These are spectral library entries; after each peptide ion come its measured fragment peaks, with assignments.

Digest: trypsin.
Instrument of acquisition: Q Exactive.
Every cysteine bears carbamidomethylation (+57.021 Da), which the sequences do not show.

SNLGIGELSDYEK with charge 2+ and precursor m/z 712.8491
100.7526 2
110.0719 3
115.0507 4
120.0812 4
129.1025 9 y1-18
130.0865 6 y1-17
136.0759 8 immonium Y
143.1182 6 internal LG-28
147.1130 11 y1
157.0610 9
167.0454 4
171.1132 7 internal LG
174.0877 8 a2
184.0721 2 b2-18
185.0560 10 b2-17
187.0716 2 internal GE
200.1396 3 internal NL-28
202.0824 100 b2
204.5775 3
204.5836 10
228.1345 5 internal NL
238.1187 1
240.1344 2
258.1448 6 y2-18
259.1039 4
270.1451 6
276.1559 5 y2
282.1454 6 internal IGE-18
285.1561 4 internal NLG
287.1723 1 a3
293.1141 2 internal YE
297.1562 4 b3-18
298.1402 5 b3-17
300.1558 4 internal IGE
313.1508 8
315.1660 11 b3
316.1507 2 internal LSD
327.1662 9
337.1508 4
344.1929 3 a4
354.1774 7 b4-18
355.1616 17 b4-17
372.1877 18 b4
439.2192 15 y3
440.2505 4
450.2338 1
457.2776 4 a5
468.2458 3 b5-17
485.2720 3 b5
554.2450 7 y4
641.2780 16 y5
665.2780 3
672.3206 1
754.3619 14 y6
794.3204 1
865.3945 2 y7-18
883.4038 5 y7
922.4149 3 y8-18
940.4266 58 y8
1053.5115 12 y9
1092.5205 2 y10-18
1110.5325 30 y10
1223.6162 7 y11
1348.6309 1
Confidence in the match: confident

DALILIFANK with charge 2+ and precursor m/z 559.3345
84.0451 2
84.0815 1 immonium K-17
86.0971 100 immonium L/I
110.0717 8
120.0811 87 immonium F
129.1024 10 y1-18
130.0864 2 y1-17
131.0818 2
136.0758 1
141.0658 2
143.1181 3
147.1129 4 y1
158.0928 3
159.0766 16 a2
159.0919 4
171.1131 4
173.1288 7
175.1190 13
177.1024 1
187.0716 21 b2
191.1181 2 internal FA-28
199.1804 10 internal LI-28
201.1236 1
219.1130 2 internal FA
226.1187 3
227.1756 12 internal LI
233.1650 6
239.1753 2
244.1292 2 y2-17
251.0680 8
255.1336 2
261.1552 6 y2
267.1498 1
272.1606 5 a3
273.1596 3
300.1554 23 b3
304.3291 3
318.1811 10
332.1922 7 y3
333.1555 1 internal FAN
334.1393 2
340.2593 3 internal LIL
347.1673 2
374.2440 4 internal LIF
389.1727 4
413.2393 4 b4
445.2812 3 internal LIFA
460.2514 4
462.2355 2 y4-17
479.2614 11 y4
542.2366 1
592.3447 7 y5
616.3779 4
630.3587 6
687.3790 38
705.4301 11 y6
718.4247 6
731.4052 1
800.4628 11
818.5143 7 y7
831.5093 5
917.4855 2
968.5674 2
1004.5518 4
Confidence in the match: confident

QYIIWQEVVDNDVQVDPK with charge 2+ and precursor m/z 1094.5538
159.0919 23 immonium W
162.1772 6
174.9729 5
181.2721 5
188.6204 5
226.1554 8 y2-18
244.1657 100 y2
247.1080 12
264.1342 23 a2
274.1191 21 b2-18
281.1942 6
290.2382 5
291.1756 7
292.1293 72 b2
300.1715 6 internal IW
315.1449 8 internal WQ
363.1930 6
373.9024 6
387.2029 7 b3-18
388.1864 24 b3-17
405.2134 75 b3
406.1541 7
428.2298 9 internal IWQ
437.8769 6
444.1728 9 internal VDND
444.1882 7 internal WQE
473.2749 6
487.7097 6
500.2878 6 b4-18
518.2972 9 b4
586.3198 10 y5
671.3002 8
685.3862 8 y6
732.8296 9
785.6749 6
786.3279 8
835.1369 7
882.3848 7
885.3934 7
914.4595 11 y8
972.5397 8
1029.4854 21 y9
1128.5513 12 y10
1129.5538 18
1318.1273 6
1356.6647 11 y12
1484.7208 6 y13
1636.7627 7
1671.8109 7
2130.0264 7
Confidence in the match: confident

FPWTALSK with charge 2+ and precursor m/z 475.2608
66.0260 2
70.0659 83 immonium P
72.0815 22
72.7939 2
80.6582 3
84.0450 3
84.0815 20 immonium K-17
86.0970 81 immonium L/I
88.4323 2
100.7515 2
100.7535 2
102.0554 3
104.0533 19
110.0717 2
113.7398 4
120.0810 100 immonium F
125.0711 7
129.1024 22 y1-18
129.4109 2
130.0652 4
130.0863 9 y1-17
132.0810 6
133.0432 6
136.0758 11
147.1127 16 y1
155.0814 3 internal TA-18
155.1178 2
159.0916 24 immonium W
162.0221 3
170.0599 11
173.0924 2 internal TA
175.1190 9
179.0486 19
185.1648 3
201.1236 2 y4-17(2+)
217.1335 12 a2
226.1547 3
234.1448 15 y2
236.0699 13
244.1647 2
245.1283 8 b2
246.1269 11
254.1497 9
256.1443 10 internal PW-28
284.1388 15 internal PW
285.1671 3
288.2034 2
304.3289 6
322.1532 2
359.1712 2 internal WTA
379.5401 2
401.7262 3 y7(2+)
406.1972 2
418.2657 4 y4
456.2245 3 internal PWTA
472.2531 2 internal WTAL
519.3135 25 y5
546.2881 3
705.3929 26 y6
735.3923 3
777.9515 2
802.4447 7 y7
806.9174 2
817.5907 2
Confidence in the match: confident

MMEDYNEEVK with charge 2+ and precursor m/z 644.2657
89.8662 8
94.8025 8
98.7187 9
100.7482 9
100.7500 12
100.7519 9
103.5079 8
104.0534 100 immonium M
107.0820 8
107.1834 8
112.0509 10
113.7355 9
113.7402 9
115.6226 8
118.3682 8
120.3933 8
121.0848 7
129.1026 26 y1-18
129.4123 10
130.0864 12 y1-17
136.0759 50 immonium Y
138.7021 8
142.0686 33
144.6972 8
147.1128 40 y1
148.5562 12
153.9563 9
162.7492 9
178.5034 10
181.0974 14
187.0901 90
187.1440 16
188.0675 8
190.0716 9
197.1285 18
202.4087 8
215.1389 9
219.1874 8
235.0935 82 a2
246.1811 14 y2
263.0883 17 b2
272.6889 10
304.3436 18
334.0676 10
357.2131 9 y3-18
361.8613 7
390.7057 9
426.0100 8
446.2880 8
464.4851 8
504.2663 9 y4
600.3351 18
701.3813 10
733.9911 8
763.0820 9
781.3715 9 y6
896.4012 14 y7
993.3598 9
1007.4324 9 y8-18
1025.4419 42 y8
Confidence in the match: confident

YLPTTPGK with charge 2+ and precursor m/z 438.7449
70.0659 30 immonium P
72.0816 4
74.0608 3 immonium T
84.0451 2
84.0815 6 immonium K-17
86.0972 37 immonium L/I
110.0718 2
120.0811 2
129.1025 9 y1-18
130.0867 3 y1-17
136.0759 100 immonium Y
147.1129 8 y1
171.1129 5 internal PT-28
173.0923 2
173.1286 5
181.0974 5 internal PT-18
186.1240 2 y2-18
199.1079 4 internal PT
201.1237 5
204.1345 5 y2
205.0717 1
205.0782 4
238.1187 2 internal TPG-18
249.1598 66 a2
256.1294 2 internal TPG
277.1548 7 b2
282.1451 6 internal PTT-18
283.1764 4 y3-18
300.1555 1 internal PTT
300.6711 5 y6(2+)
301.1872 50 y3
384.2246 5 y4-18
402.2351 11 y4
441.2464 2
448.2346 1
485.2727 2 y5-18
503.2827 7 y5
513.2675 2
564.3149 2
582.3254 3 y6-18
600.3359 29 y6
Confidence in the match: confident